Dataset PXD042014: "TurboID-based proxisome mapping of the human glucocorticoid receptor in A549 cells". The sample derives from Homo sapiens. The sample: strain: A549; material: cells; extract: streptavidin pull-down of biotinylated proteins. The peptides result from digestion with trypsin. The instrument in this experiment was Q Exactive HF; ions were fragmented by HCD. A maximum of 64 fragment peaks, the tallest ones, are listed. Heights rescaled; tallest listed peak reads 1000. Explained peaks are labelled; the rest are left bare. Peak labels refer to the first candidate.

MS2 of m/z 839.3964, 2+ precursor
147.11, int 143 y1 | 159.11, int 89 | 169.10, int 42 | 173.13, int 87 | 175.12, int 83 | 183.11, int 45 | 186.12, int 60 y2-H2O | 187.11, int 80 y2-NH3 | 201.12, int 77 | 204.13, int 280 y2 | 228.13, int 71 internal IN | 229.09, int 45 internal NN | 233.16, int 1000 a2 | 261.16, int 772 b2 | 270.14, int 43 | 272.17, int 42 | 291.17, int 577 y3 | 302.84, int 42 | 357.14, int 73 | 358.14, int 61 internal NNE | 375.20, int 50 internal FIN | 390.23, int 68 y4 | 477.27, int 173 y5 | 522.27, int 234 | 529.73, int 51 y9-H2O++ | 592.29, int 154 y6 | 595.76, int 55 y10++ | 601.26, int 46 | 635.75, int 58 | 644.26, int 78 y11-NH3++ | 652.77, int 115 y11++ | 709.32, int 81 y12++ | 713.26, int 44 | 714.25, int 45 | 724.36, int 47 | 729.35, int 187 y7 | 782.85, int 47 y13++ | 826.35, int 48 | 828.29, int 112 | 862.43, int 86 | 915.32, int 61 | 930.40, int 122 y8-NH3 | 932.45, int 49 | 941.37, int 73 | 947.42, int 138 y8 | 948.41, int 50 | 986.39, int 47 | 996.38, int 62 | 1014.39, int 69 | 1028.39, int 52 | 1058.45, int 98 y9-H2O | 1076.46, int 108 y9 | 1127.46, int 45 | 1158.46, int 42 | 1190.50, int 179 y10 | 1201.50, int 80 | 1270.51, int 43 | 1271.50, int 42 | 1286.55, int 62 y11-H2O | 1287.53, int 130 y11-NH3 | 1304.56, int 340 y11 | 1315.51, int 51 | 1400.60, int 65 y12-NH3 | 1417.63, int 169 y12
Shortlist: {"IFINNEW(diox)HDSVSGK": "90%"}
Formula: C74H108N20O25
Theoretical neutral mass: 1676.7794 Da
Mass error: -0.7 ppm
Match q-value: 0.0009
Taxon: Homo sapiens
Neutral mass: 1676.778 Da